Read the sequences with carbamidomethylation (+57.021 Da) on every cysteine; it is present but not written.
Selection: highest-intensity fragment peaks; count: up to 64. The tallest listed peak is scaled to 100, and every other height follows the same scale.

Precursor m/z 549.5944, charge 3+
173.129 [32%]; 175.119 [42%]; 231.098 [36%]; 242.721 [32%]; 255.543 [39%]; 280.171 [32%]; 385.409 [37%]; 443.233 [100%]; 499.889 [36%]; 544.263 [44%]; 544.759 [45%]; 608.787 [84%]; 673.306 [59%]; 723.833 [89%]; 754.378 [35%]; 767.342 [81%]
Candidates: {"LSTEESDNPDLRDR": 0.99}
Molecular formula: C65H107N21O29
Precursor mass error: +4.3 ppm
Intensity explained: 73%
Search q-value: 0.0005
Measured neutral mass: 1645.761 Da
Order taken from the database: S6-D7, N8-D10, L11-D13
Marked peaks:
175.119	y1
280.171	y4++
443.233	y7++
544.263	y9++
608.787	y10++
673.306	y11++
723.833	y12++
767.342	y13++
173.129	a2
231.098	int. TE

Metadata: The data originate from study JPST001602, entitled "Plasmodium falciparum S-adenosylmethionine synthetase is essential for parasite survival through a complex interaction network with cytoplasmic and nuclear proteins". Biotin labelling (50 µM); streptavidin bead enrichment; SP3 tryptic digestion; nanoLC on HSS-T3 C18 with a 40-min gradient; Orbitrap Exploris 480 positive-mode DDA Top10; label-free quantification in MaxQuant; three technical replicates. Sample conditions: organism: Plasmodium falciparum; strain: NF54; extract: streptavidin pull-down of biotinylated proteins; method: nanoLC-MS/MS Orbitrap Exploris 480 DDA positive mode. Cleavage enzyme: trypsin. Frag. method: HCD.